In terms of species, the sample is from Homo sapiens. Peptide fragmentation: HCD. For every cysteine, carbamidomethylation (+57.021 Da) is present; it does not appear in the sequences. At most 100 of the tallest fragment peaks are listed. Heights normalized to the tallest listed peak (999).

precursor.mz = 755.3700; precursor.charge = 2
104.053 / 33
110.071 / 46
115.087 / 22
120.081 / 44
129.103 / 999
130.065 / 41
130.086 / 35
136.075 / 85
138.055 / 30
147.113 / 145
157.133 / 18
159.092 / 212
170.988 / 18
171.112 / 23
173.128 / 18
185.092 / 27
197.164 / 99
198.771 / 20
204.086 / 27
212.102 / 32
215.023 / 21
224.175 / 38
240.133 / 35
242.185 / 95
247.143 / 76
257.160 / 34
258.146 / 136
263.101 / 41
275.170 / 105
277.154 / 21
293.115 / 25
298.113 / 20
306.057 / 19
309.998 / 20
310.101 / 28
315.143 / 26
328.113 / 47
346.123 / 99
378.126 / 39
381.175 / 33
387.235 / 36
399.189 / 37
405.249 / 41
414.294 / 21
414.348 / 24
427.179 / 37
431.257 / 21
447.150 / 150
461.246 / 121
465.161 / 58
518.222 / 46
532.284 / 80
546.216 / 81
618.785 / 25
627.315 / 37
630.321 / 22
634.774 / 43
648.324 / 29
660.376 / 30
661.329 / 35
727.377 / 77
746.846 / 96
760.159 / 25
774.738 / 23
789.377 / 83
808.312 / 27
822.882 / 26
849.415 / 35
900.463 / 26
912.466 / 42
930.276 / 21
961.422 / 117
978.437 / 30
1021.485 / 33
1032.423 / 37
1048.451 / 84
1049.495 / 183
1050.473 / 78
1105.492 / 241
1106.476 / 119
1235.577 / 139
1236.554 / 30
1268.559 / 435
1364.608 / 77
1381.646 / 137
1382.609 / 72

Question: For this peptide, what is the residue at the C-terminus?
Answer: It is lysine (K).

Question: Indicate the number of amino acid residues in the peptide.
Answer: The peptide has 13 residues.

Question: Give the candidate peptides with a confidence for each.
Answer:
* KLYGSGDQEAWQK: 0.99

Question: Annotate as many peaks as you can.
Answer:
129.10,y1-H2O
130.09,y1-NH3
136.08,immonium Y
147.11,y1
159.09,immonium W
224.18,b2-H2O
242.19,b2
257.16,y2-H2O
258.15,y2-NH3
275.17,y2
277.15,internal LY
315.14,internal WQ
387.24,b3-H2O
405.25,b3
461.25,y3
532.28,y4
634.77,y11 2+
661.33,y5
746.85,precursor-NH3 2+
789.38,y6
849.42,b8
961.42,y8
978.44,b9
1021.49,a10
1048.45,y9
1049.50,b10
1105.49,y10
1235.58,b11
1268.56,y11
1364.61,y12-NH3
1381.65,y12